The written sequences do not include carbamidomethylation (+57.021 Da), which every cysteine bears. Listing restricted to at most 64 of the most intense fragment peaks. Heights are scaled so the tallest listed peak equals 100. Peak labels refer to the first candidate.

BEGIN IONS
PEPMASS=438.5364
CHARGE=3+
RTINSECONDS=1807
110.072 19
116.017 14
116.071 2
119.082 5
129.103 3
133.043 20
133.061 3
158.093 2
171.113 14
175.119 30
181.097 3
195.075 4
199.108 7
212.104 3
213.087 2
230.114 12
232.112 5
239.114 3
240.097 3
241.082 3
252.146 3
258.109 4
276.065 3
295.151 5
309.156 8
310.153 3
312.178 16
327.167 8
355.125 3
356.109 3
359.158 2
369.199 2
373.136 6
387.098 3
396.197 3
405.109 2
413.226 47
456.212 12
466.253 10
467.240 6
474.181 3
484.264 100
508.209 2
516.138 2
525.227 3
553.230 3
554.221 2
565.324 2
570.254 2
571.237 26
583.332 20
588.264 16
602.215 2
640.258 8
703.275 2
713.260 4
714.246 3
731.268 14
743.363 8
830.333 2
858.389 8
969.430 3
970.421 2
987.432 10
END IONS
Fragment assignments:
imm. H 110.07
imm. C(cam) 133.04
y1-NH3 158.09
a2 171.11
y1 175.12
b2-H2O 181.10
b2 199.11
int TQ-H2O 212.10
int TQ 230.11
int TH 239.11
int QE-H2O 240.10
int QE 258.11
int DC 276.07
y2-NH3 295.15
b3-H2O 309.16
int ATH 310.15
y2 312.18
b3 327.17
int QED-H2O 355.13
int TQE 359.16
int QED 373.14
int EDC-H2O 387.10
y3-NH3 396.20
int EDC 405.11
y3 413.23
b4 456.21
y4-H2O 466.25
y4-NH3 467.24
int TQED 474.18
y4 484.26
b5-H2O 553.23
y5-H2O 565.32
b5 571.24
y5 583.33
a6 703.28
b6-H2O 713.26
b6-NH3 714.25
b6 731.27
y6 743.36
b7 830.33
y7 858.39
y8-H2O 969.43
y8 987.43
Ranked matches:
#1 PTQEDCVATHR, probability 99%
Modifications: only the fixed ones | Molecular formula: C52H84N18O20S | Matched intensity: 84% | Bond coverage: 9 of 10 | Protein: Hexokinase-2 (HK2, P52789) | Location: 363-373 | Taxon: Homo sapiens | Precursor neutral mass: 1312.587 Da | Order taken from the database: P1-T2

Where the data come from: Taxon: Homo sapiens. Experimental condition: strain: HEK293T; material: cells; method: Q Exactive, data-dependent MS/MS. The data were collected using HCD fragmentation.